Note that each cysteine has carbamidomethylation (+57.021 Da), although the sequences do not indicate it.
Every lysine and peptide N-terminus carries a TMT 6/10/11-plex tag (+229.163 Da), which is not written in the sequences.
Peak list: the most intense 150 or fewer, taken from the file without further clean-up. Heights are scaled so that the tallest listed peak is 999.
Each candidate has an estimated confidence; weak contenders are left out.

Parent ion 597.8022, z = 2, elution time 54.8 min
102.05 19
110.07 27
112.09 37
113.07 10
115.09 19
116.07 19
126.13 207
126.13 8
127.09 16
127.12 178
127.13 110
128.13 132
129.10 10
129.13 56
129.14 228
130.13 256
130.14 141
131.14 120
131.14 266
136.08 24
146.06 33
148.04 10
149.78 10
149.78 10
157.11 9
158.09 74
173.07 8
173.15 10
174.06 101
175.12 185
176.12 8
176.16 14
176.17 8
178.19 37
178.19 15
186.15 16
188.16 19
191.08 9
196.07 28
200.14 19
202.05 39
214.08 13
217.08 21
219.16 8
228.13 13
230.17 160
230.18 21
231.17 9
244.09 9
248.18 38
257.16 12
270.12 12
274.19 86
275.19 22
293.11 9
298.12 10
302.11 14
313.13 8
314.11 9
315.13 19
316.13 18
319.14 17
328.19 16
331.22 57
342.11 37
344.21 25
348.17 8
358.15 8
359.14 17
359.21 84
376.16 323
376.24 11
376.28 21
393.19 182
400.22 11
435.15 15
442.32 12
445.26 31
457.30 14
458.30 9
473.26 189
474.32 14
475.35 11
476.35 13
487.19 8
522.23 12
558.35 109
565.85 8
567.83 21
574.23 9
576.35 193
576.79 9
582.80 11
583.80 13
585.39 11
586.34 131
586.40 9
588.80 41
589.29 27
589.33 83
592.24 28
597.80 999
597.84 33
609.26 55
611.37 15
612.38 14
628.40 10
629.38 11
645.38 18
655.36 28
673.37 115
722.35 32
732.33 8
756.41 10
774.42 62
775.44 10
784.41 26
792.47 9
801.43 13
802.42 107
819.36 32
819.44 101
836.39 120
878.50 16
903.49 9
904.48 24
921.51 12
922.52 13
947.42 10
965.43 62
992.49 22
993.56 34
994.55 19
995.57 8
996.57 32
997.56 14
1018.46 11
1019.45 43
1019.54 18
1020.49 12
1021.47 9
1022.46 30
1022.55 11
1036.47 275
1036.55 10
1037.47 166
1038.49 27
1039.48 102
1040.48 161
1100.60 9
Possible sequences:
- ENISEW[+31.9898]R: 90%
Formula: C48[13C]4H80N13[15N]O18; Bond coverage: 6 of 6; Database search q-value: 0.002; Source protein: Ribose-phosphate pyrophosphokinase 1 (PRPS1, P60891); Protein positions: 157-163; Taxon: Homo sapiens
Fragment assignments: {"175.12": "y1", "393.19": "y2", "522.23": "y3", "609.26": "y4", "722.35": "y5", "836.39": "y6", "359.21": "b1", "473.26": "b2", "586.34": "b3", "673.37": "b4", "802.42": "b5", "1020.49": "b6", "157.11": "y1-H2O", "158.09": "y1-NH3", "376.16": "y2-NH3", "592.24": "y4-NH3", "819.36": "y6-NH3", "655.36": "b4-H2O", "784.41": "b5-H2O", "331.22": "a1", "445.26": "a2", "558.35": "a3", "645.38": "a4", "774.42": "a5", "992.49": "a6", "588.80": "parent-H2O++", "589.29": "parent-NH3++", "597.80": "parent++", "200.14": "internal-NI-CO", "217.08": "internal-SE", "228.13": "internal-NI", "435.15": "internal-SEW[+31.9898]", "102.05": "immonium E", "112.09": "immonium R-NH3", "230.17": "intact tag", "126.13": "reporter", "126.13": "reporter", "127.12": "reporter", "127.13": "reporter", "128.13": "reporter", "129.13": "reporter", "129.14": "reporter", "130.13": "reporter", "130.14": "reporter", "131.14": "reporter", "131.14": "reporter", "176.12": "y1 isotope", "231.17": "intact tag isotope"}

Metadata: Sample origin: Homo sapiens. Proteolysis: trypsin. Peptides were fragmented with HCD and the spectra were recorded on Q Exactive.